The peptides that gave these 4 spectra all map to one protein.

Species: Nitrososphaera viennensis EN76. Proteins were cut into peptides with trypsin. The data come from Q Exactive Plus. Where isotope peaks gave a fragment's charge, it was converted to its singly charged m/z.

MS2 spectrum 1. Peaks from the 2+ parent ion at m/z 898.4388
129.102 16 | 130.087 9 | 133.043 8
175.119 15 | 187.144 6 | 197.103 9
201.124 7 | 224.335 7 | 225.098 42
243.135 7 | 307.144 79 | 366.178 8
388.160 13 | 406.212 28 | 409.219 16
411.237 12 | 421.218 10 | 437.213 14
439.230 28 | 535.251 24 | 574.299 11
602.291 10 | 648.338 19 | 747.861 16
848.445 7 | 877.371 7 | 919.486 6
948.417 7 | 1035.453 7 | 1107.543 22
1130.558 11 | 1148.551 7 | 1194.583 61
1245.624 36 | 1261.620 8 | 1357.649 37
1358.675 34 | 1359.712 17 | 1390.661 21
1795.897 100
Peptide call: TLSHYSGMASILEVC[+57.0215]K (0.99)
Ion assignments:
129.102 16 = y1-H2O | 130.087 9 = y1-NH3 | 133.043 8 = immonium C(cam)
175.119 15 = ? | 187.144 6 = a2 | 197.103 9 = internal SH-CO
201.124 7 = internal LS | 224.335 7 = ? | 225.098 42 = internal SH
243.135 7 = internal LE | 307.144 79 = y2 | 366.178 8 = ?
388.160 13 = internal SHY | 406.212 28 = y3 | 409.219 16 = ?
411.237 12 = a4 | 421.218 10 = b4-H2O | 437.213 14 = ?
439.230 28 = b4 | 535.251 24 = y4 | 574.299 11 = a5
602.291 10 = b5 | 648.338 19 = y5 | 747.861 16 = y13(2+)
848.445 7 = y7 | 877.371 7 = b8 | 919.486 6 = y8
948.417 7 = b9 | 1035.453 7 = b10 | 1107.543 22 = y10
1130.558 11 = ? | 1148.551 7 = b11 | 1194.583 61 = y11
1245.624 36 = ? | 1261.620 8 = b12 | 1357.649 37 = y12
1358.675 34 = ? | 1359.712 17 = ? | 1390.661 21 = b13
1795.897 100 = ?

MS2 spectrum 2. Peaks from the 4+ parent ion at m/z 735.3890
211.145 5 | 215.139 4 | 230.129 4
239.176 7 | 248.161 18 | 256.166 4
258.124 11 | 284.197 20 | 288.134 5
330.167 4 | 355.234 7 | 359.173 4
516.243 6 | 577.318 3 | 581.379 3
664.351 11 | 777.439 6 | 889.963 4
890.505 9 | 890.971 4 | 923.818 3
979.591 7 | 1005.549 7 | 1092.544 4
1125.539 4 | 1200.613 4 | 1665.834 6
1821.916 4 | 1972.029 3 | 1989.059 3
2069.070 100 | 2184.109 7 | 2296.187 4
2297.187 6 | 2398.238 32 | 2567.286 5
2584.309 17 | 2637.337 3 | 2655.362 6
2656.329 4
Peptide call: VAIAWTLDPHEMRGDKIDLLSSLETK (0.99)
Ion assignments:
211.145 5 = ? | 215.139 4 = internal TL | 230.129 4 = internal AW-CO
239.176 7 = ? | 248.161 18 = y2 | 256.166 4 = internal AIA
258.124 11 = internal AW | 284.197 20 = b3 | 288.134 5 = internal WT
330.167 4 = internal TLD | 355.234 7 = b4 | 359.173 4 = internal AWT
516.243 6 = internal WTLD | 577.318 3 = y5 | 581.379 3 = ?
664.351 11 = y6 | 777.439 6 = y7 | 889.963 4 = ?
890.505 9 = ? | 890.971 4 = ? | 923.818 3 = ?
979.591 7 = ? | 1005.549 7 = y9 | 1092.544 4 = y19(2+)
1125.539 4 = ? | 1200.613 4 = ? | 1665.834 6 = ?
1821.916 4 = ? | 1972.029 3 = y17 | 1989.059 3 = ?
2069.070 100 = y18 | 2184.109 7 = y19 | 2296.187 4 = ?
2297.187 6 = y20 | 2398.238 32 = y21 | 2567.286 5 = y22-NH3
2584.309 17 = y22 | 2637.337 3 = y23-H2O | 2655.362 6 = y23
2656.329 4 = ?

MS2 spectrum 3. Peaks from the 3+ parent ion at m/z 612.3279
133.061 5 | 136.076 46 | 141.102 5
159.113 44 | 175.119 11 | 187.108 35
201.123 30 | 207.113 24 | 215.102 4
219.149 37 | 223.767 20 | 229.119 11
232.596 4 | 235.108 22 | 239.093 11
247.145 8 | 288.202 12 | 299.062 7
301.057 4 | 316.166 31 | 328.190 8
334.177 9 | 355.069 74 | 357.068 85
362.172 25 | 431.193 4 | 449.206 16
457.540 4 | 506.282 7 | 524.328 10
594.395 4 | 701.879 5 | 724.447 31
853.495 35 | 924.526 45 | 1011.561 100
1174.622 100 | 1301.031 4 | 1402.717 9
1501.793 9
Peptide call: VSFVDIYSAELSHVIR (0.99)
Ion assignments:
133.061 5 = ? | 136.076 46 = immonium Y | 141.102 5 = ?
159.113 44 = a2 | 175.119 11 = y1 | 187.108 35 = b2
201.123 30 = internal LS | 207.113 24 = internal SF-CO | 215.102 4 = internal VD
219.149 37 = internal FV-CO | 223.767 20 = ? | 229.119 11 = internal DI
232.596 4 = ? | 235.108 22 = internal SF | 239.093 11 = ?
247.145 8 = internal FV | 288.202 12 = y2 | 299.062 7 = ?
301.057 4 = ? | 316.166 31 = b3-H2O | 328.190 8 = ?
334.177 9 = b3 | 355.069 74 = ? | 357.068 85 = ?
362.172 25 = internal FVD | 431.193 4 = ? | 449.206 16 = internal SFVD
457.540 4 = ? | 506.282 7 = y9(2+) | 524.328 10 = y4
594.395 4 = ? | 701.879 5 = y12(2+) | 724.447 31 = y6
853.495 35 = y7 | 924.526 45 = y8 | 1011.561 100 = y9
1174.622 100 = y10 | 1301.031 4 = ? | 1402.717 9 = y12
1501.793 9 = y13

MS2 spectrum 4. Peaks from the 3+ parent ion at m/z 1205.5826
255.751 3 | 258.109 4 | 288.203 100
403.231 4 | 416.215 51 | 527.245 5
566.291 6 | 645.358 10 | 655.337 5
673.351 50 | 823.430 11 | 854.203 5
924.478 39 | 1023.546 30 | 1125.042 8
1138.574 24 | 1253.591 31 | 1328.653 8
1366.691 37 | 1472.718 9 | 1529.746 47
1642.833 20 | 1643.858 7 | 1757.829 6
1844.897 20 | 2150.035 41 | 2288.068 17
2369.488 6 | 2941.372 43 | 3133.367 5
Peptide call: KATDGSLPANELMHGTFSDLYIDDVTSGLYDLR (0.99)
Ion assignments:
255.751 3 = ? | 258.109 4 = ? | 288.203 100 = y2
403.231 4 = y3 | 416.215 51 = b4 | 527.245 5 = ?
566.291 6 = y4 | 645.358 10 = a7 | 655.337 5 = b7-H2O
673.351 50 = b7 | 823.430 11 = y7 | 854.203 5 = ?
924.478 39 = y8 | 1023.546 30 = y9 | 1125.042 8 = b21(2+)
1138.574 24 = y10 | 1253.591 31 = y11 | 1328.653 8 = b13
1366.691 37 = y12 | 1472.718 9 = ? | 1529.746 47 = y13
1642.833 20 = y14 | 1643.858 7 = ? | 1757.829 6 = ?
1844.897 20 = y16 | 2150.035 41 = y19 | 2288.068 17 = ?
2369.488 6 = ? | 2941.372 43 = ? | 3133.367 5 = ?

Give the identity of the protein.
UDP-N-acetyl-D-mannosamine dehydrogenase (NVIE_007590, A0A060HHE4).

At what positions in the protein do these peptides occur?
VSFVDIYSAELSHVIR (204-219), TLSHYSGMASILEVCK (220-235), KATDGSLPANELMHGTFSDLYIDDVTSGLYDLR (236-268), VAIAWTLDPHEMRGDKIDLLSSLETK (318-343).

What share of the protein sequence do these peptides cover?
91 of 406 residues, which is 22%.